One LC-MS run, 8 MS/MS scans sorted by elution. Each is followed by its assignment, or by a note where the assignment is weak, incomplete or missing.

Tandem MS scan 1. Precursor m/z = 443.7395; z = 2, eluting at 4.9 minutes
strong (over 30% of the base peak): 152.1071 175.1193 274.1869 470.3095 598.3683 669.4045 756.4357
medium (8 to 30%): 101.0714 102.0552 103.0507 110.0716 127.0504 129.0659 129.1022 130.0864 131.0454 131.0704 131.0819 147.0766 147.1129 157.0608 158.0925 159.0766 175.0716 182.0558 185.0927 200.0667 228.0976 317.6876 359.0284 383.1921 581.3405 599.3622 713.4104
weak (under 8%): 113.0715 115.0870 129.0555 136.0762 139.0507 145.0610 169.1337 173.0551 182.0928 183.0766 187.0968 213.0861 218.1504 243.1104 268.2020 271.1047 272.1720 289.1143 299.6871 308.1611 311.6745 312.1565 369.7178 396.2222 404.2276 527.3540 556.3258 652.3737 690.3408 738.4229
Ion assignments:
| m/z | ion |
|---|---|
| 129.1022 | y1-H2O |
| 130.0864 | y1-NH3 |
| 145.0610 | a2 |
| 147.1129 | y1 |
| 173.0551 | b2 |
| 218.1504 | y2 |
| 527.3540 | y4 |
| 713.4104 | y6 |
Proposed sequence: GDADK[Crotonyl]IAK at M+1, tentative, 40%; something else, tentative, 60%

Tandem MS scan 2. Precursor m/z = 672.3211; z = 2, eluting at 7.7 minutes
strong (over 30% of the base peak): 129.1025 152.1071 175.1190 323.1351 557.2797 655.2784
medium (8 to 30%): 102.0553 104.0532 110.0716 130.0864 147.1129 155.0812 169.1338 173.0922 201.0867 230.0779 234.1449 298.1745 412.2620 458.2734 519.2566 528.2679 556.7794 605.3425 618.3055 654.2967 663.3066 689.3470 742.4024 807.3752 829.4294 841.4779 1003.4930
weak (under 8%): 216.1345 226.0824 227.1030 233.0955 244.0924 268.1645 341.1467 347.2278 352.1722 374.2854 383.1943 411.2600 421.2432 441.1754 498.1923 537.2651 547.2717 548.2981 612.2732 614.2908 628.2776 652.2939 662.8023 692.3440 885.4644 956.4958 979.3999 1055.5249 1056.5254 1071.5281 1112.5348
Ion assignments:
| m/z | ion |
|---|---|
| 102.0553 | Imm-E |
| 110.0716 | Imm-H |
| 175.1190 | y1 |
| 230.0779 | b2 |
| 458.2734 | y3 |
| 519.2566 | y8-H2O 2+ |
| 528.2679 | y8 2+ |
| 556.7794 | y9 2+ |
| 557.2797 | y9 2+ iso1 |
| 605.3425 | y4 |
| 614.2908 | y10 2+ |
| 662.8023 | parent-NH3 2+ |
| 663.3066 | parent-NH3 2+ iso1 |
| 742.4024 | y5 |
| 829.4294 | y6 |
| 1055.5249 | y8 |
| 1056.5254 | y8 iso1 |
Proposed sequence: NDGPESHFSK[Crotonyl]R at M+2, good, 90%
Modifications: crotonylation on K10
Bond coverage: 8 of 10
Source protein: Phospho-N-acetylmuramoyl-pentapeptide-transferase (mraY, P64258)
Location: 59-69

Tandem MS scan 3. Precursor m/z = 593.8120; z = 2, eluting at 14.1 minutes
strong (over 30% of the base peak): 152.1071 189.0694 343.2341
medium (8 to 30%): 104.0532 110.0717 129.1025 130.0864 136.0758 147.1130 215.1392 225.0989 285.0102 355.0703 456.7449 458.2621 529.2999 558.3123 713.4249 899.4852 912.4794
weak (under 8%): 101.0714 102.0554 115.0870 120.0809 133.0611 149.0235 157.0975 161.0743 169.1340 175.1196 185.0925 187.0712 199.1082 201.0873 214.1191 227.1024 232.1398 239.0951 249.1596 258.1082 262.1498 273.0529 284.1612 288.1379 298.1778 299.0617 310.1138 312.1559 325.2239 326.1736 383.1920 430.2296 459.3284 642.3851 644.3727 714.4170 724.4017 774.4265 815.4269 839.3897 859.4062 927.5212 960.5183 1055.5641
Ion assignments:
| m/z | ion |
|---|---|
| 102.0554 | Imm-E |
| 104.0532 | Imm-M |
| 129.1025 | y1-H2O |
| 130.0864 | y1-NH3 |
| 147.1130 | y1 |
| 161.0743 | a2 |
| 189.0694 | b2 |
| 214.1191 | int(GVG) |
| 258.1082 | int(GEA) |
| 288.1379 | b3 |
| 325.2239 | y2-H2O |
| 343.2341 | y2 |
| 383.1920 | int(ADK[Crotonyl]) |
| 458.2621 | y3 |
| 529.2999 | y4 |
| 642.3851 | y5 |
| 713.4249 | y6 |
| 899.4852 | y8 |
Proposed sequence: MGVGEAIADK[Crotonyl]K, good, 90%
Modifications: crotonylation on K10
Bond coverage: 8 of 10
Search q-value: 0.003
Source protein: Large ribosomal subunit protein uL5 (rplE, P62401)
Location: 38-48
Cleavage: one end was not made by the enzyme

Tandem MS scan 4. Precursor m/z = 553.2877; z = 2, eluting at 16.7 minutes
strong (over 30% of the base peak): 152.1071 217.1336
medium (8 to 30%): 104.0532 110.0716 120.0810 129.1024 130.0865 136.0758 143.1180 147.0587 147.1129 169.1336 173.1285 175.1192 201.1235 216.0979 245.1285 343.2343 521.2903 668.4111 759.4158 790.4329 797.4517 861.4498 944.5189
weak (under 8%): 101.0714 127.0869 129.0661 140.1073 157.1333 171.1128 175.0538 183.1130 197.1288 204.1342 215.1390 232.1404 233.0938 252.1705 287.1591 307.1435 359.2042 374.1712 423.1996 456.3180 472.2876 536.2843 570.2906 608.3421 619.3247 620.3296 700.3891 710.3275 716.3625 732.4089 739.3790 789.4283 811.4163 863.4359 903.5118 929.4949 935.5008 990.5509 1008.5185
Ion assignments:
| m/z | ion |
|---|---|
| 104.0532 | Imm-M |
| 120.0810 | Imm-F |
| 175.1192 | y1 |
| 217.1336 | a2 |
| 245.1285 | b2 |
| 359.2042 | y3-CH4SO |
| 374.1712 | b3 |
| 423.1996 | y3 |
| 472.2876 | y4-CH4SO |
| 521.2903 | parent-CH4SO 2+ |
| 536.2843 | y4 |
| 570.2906 | b4 |
| 668.4111 | y5-CH4SO |
| 732.4089 | y5 |
| 797.4517 | y6-CH4SO |
| 861.4498 | y6 |
| 944.5189 | y7-CH4SO |
| 1008.5185 | y7 |
Proposed sequence: PFEK[Crotonyl]LTM[Oxidation]R, fair, 75%; something else, speculative, 25%

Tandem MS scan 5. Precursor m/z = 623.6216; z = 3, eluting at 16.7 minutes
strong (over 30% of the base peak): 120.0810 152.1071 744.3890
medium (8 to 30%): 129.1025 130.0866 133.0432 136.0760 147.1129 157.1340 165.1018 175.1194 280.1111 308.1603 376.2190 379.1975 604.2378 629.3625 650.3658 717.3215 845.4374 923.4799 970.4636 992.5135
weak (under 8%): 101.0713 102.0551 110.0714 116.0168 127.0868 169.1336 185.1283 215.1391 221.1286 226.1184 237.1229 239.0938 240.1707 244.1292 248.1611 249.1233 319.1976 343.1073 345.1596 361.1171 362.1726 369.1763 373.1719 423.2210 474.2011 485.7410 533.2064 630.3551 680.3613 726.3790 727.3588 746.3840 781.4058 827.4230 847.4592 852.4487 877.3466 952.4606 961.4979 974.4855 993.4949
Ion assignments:
| m/z | ion |
|---|---|
| 102.0551 | Imm-E |
| 120.0810 | Imm-F |
| 129.1025 | y1-H2O |
| 130.0866 | y1-NH3 |
| 133.0432 | Imm-C(cam) |
| 147.1129 | y1 |
| 157.1340 | int(AL-CO) |
| 185.1283 | int(AL) |
| 221.1286 | int(FT-CO) |
| 226.1184 | b2-H2O |
| 244.1292 | b2 |
| 248.1611 | y2 |
| 249.1233 | int(FT) |
| 319.1976 | y3 |
| 343.1073 | int(EC[Carbamidomethyl]A-H2O) |
| 345.1596 | int(C[Carbamidomethyl]AL) |
| 361.1171 | int(EC[Carbamidomethyl]A) |
| 369.1763 | int(N[Deamidated]GK[Crotonyl]) |
| 373.1719 | b3 |
| 376.2190 | y4 |
| 423.2210 | y8 2+ |
| 474.2011 | int(EC[Carbamidomethyl]AL) |
| 533.2064 | b4 |
| 604.2378 | b5 |
| 629.3625 | y6 |
| 717.3215 | b6 |
| 726.3790 | y7-H2O |
| 727.3588 | y7-NH3 |
| 744.3890 | y7 |
| 827.4230 | y8-H2O |
| 845.4374 | y8 |
| 877.3466 | b7 |
| 974.4855 | y9-H2O |
| 992.5135 | y9 |
Proposed sequence: DKEC[Carbamidomethyl]ALC[Carbamidomethyl]FTN[Deamidated]GK[Crotonyl]GATK, good, 90%
Modifications: carbamidomethylation on C4, carbamidomethylation on C7, deamidation on N10 and crotonylation on K12
Bond coverage: 13 of 15
Source protein: Ribosomal protein S12 methylthiotransferase accessory factor YcaO (ycaO, P75838)
Location: 50-65

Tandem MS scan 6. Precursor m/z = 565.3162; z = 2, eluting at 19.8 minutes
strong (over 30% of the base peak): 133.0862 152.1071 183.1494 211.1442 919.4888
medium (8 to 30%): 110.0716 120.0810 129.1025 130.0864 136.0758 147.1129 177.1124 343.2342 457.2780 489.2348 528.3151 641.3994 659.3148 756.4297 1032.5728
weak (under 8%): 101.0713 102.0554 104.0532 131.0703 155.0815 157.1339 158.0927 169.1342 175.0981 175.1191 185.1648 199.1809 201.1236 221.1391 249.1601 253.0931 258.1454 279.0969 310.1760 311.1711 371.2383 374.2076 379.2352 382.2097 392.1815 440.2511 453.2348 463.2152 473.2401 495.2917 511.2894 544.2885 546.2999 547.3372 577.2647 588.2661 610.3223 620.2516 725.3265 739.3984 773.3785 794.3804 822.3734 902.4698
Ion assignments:
| m/z | ion |
|---|---|
| 129.1025 | y1-H2O |
| 130.0864 | y1-NH3 |
| 136.0758 | Imm-Y |
| 147.1129 | y1 |
| 183.1494 | a2 |
| 211.1442 | b2 |
| 279.0969 | int(YD) |
| 311.1711 | int(NK[Crotonyl]) |
| 343.2342 | y2 |
| 374.2076 | b3 |
| 382.2097 | int(ANK[Crotonyl]) |
| 392.1815 | int(IYD) |
| 440.2511 | y3-NH3 |
| 457.2780 | y3 |
| 489.2348 | b4 |
| 495.2917 | int(IANK[Crotonyl]) |
| 511.2894 | y4-NH3 |
| 528.3151 | y4 |
| 641.3994 | y5 |
| 739.3984 | y6-NH3 |
| 756.4297 | y6 |
| 902.4698 | y7-NH3 |
| 919.4888 | y7 |
| 1032.5728 | y8 |
Proposed sequence: PIYDIANK[Crotonyl]K, good, 90%
Modifications: crotonylation on K8
Bond coverage: 8 of 8
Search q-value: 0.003
Source protein: 2',3'-cyclic-nucleotide 2'-phosphodiesterase/3'-nucleotidase (cpdB, P08331)
Location: 320-328

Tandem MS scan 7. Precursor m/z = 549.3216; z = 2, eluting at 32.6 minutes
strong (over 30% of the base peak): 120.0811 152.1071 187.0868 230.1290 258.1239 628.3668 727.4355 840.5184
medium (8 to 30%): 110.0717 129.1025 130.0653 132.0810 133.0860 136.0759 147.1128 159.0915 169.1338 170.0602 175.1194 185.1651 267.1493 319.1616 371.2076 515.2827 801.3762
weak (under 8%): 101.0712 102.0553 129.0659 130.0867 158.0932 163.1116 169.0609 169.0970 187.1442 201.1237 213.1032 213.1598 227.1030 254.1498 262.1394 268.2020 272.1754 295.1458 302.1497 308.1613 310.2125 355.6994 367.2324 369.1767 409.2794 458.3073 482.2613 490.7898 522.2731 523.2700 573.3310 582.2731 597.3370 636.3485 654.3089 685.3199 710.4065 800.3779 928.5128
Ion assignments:
| m/z | ion |
|---|---|
| 129.1025 | y1-H2O |
| 130.0867 | y1-NH3 |
| 147.1128 | y1 |
| 159.0915 | Imm-W |
| 230.1290 | a2 |
| 258.1239 | b2 |
| 262.1394 | y2 |
| 319.1616 | y3 |
| 367.2324 | int(LK[Crotonyl]G) |
| 369.1767 | int(K[Crotonyl]GD) |
| 371.2076 | b3 |
| 409.2794 | int(VLK[Crotonyl]) |
| 482.2613 | int(LK[Crotonyl]GD) |
| 515.2827 | y4 |
| 628.3668 | y5 |
| 710.4065 | y6-NH3 |
| 727.4355 | y6 |
| 840.5184 | y7 |
Proposed sequence: AWLVLK[Crotonyl]GDK, good, 90%
Modifications: crotonylation on K6
Bond coverage: 7 of 8
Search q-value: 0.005
Source protein: Superoxide dismutase [Mn] (sodA, P66828)
Location: 130-138
Cleavage: one end was not made by the enzyme

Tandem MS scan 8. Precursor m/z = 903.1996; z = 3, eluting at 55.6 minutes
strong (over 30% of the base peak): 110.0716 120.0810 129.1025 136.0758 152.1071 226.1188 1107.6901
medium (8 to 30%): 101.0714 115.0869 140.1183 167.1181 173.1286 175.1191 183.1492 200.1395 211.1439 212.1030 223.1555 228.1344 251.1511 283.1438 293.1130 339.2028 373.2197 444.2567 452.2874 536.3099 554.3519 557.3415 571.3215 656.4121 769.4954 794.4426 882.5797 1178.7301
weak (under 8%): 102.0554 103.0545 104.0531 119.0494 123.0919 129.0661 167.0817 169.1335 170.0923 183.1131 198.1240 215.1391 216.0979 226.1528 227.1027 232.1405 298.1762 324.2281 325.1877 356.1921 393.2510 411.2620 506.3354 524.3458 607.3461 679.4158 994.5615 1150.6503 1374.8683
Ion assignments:
| m/z | ion |
|---|---|
| 101.0714 | Imm-Q |
| 102.0554 | Imm-E |
| 173.1286 | a2 |
| 175.1191 | y1 |
| 183.1131 | b2-H2O |
| 298.1762 | b3 |
| 324.2281 | int(LPL) |
| 339.2028 | int(PQI) |
| 356.1921 | y3-NH3 |
| 373.2197 | y3 |
| 393.2510 | b4-H2O |
| 411.2620 | b4 |
| 444.2567 | y4 |
| 452.2874 | int(PLLQ) |
| 506.3354 | b5-H2O |
| 524.3458 | b5 |
| 536.3099 | int(PELK[Crotonyl]) |
| 554.3519 | y10 2+ |
| 557.3415 | y5 |
| 607.3461 | int(PELK[Crotonyl]A) |
| 656.4121 | y6 |
| 679.4158 | y12-NH3 2+ |
| 769.4954 | y7 |
| 882.5797 | y8 |
| 994.5615 | b9 |
| 1107.6901 | y10 |
| 1178.7301 | y11 |
Proposed sequence: SLPLLQNLDPELK[Crotonyl]APQILVLAPTR, good, 90%
Modifications: crotonylation on K13
Bond coverage: 13 of 23
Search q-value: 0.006
Source protein: ATP-dependent RNA helicase DeaD (deaD, Q8XA87)
Location: 61-84
Cleavage: one end was not made by the enzyme

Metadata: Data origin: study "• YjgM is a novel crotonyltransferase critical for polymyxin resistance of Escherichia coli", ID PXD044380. The sample was prepared from Escherichia coli. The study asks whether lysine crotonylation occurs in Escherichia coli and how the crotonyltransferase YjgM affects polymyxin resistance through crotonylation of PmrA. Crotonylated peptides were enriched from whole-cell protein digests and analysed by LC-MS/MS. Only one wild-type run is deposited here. Conditions of this sample: material: whole-cell protein; genotype: wild type; extract: crotonyl-lysine peptide enrichment. The protease used was trypsin. Acquired on Q Exactive with HCD.